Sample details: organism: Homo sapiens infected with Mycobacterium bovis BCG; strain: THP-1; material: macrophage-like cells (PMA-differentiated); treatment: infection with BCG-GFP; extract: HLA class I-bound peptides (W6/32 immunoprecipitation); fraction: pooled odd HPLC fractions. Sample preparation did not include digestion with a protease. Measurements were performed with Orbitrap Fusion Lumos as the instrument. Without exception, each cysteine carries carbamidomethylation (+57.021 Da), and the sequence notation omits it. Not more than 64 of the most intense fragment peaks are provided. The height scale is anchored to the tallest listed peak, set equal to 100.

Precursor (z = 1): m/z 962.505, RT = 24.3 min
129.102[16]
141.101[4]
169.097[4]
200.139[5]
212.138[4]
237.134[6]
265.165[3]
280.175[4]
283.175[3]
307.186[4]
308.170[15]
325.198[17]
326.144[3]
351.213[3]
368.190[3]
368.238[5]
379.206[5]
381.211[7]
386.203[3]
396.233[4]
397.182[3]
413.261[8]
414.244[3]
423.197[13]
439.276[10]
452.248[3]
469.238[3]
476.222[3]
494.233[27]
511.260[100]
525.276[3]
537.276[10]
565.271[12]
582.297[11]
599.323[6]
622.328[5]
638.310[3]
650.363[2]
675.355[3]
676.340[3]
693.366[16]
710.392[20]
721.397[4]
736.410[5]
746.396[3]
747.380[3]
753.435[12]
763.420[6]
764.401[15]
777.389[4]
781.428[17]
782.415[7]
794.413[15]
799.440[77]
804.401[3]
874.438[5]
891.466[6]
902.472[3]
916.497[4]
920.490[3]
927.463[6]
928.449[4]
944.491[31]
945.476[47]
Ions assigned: 511.260 = b(5), 945.476 = prec-NH3, 944.491 = prec-H2O, 494.233 = b(5)-NH3, 710.392 = b(7), 781.428 = b(8), 325.198 = b(3), 693.366 = b(7)-NH3, 794.413 = y(7), 764.401 = b(8)-NH3, 753.435 = a(8), 565.271 = b(6)-NH3, 582.297 = b(6), 381.211 = y(3), 763.420 = b(8)-H2O, 891.466 = y(8), 379.206 = b(4)-NH3, 200.139 = int AK, 874.438 = y(8)-NH3, 368.238 = a(4), 169.097 = b(2), 396.233 = b(4), 777.389 = y(7)-NH3, 141.101 = a(2), 638.310 = y(6), 386.203 = int ADAK, 452.248 = y(4)
Best candidate: APRADAKAY
Confidence in the match: 99%
Modified residues: none
Calculated monoisotopic mass: 961.4981 Da
Matched intensity: 61%
Cleavages seen: 8 of 8
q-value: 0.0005
From protein: Plectin (PLEC, Q15149)
Precursor neutral mass: 961.498 Da
Order not shown by the fragments: none